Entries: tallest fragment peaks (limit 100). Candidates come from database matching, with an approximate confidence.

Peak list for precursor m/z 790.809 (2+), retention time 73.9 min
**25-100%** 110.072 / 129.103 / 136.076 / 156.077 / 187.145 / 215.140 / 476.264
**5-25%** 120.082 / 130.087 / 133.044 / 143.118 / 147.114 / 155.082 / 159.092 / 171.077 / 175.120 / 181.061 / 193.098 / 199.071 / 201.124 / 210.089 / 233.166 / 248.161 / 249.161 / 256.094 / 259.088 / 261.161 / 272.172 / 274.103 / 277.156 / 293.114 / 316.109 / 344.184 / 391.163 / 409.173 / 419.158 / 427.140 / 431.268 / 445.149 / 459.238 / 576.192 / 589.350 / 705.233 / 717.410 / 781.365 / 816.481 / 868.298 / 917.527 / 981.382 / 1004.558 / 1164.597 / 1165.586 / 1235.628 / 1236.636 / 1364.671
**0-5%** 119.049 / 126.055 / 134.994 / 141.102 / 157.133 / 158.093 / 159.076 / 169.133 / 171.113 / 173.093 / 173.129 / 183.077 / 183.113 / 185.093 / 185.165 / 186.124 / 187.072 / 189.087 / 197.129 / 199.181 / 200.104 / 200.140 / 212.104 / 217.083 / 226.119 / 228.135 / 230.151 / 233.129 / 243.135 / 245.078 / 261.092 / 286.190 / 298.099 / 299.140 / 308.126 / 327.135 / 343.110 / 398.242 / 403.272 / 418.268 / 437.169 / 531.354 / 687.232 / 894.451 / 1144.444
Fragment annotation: 156.08 -> y1 +H, 259.09 -> y2 +C, 316.11 -> y3 +G, 445.15 -> y4 +E, 576.19 -> y5 +M, 705.23 -> y6 +E, 868.30 -> y7 +Y, 981.38 -> y8 +I, 1144.44 -> y9 +Y, 217.08 -> b2 +ES, 274.10 -> b3 +G, 437.17 -> b4 +Y, 298.10 -> y3-H2O, 427.14 -> y4-H2O, 687.23 -> y6-H2O, 199.07 -> b2-H2O, 256.09 -> b3-H2O, 419.16 -> b4-H2O, 189.09 -> a2, 409.17 -> a4, 308.13 -> int(SGY), 110.07 -> immonium H, 136.08 -> immonium Y
Possible peptides:
1. ESGYYIYEMEGCH: 0.99
Calculated mass: 1579.5959 Da | Cleavages seen: 11 of 12 | Protein: DUF2024 domain-containing protein (KsCSTR_01400, Q1PV11) | Neutral mass: 1579.603 Da

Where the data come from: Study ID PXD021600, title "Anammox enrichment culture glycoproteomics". Species in the dataset: Candidatus Kuenenia stuttgartensis and Candidatus Brocadia sapporoensis. The study characterises the surface-layer protein glycosylation of anammox bacteria, mainly Ca. Kuenenia stuttgartiensis, using a new untargeted glycoproteomics approach that bins glycan masses from high-resolution shotgun proteomics data. Enrichment culture biomass and a gel-isolated putative surface-layer protein of Ca. Brocadia sapporoensis were analysed. Sample conditions: material: enrichment culture biomass. Protein digestion was performed with trypsin. The instrument was Q Exactive, and the fragmentation method was HCD.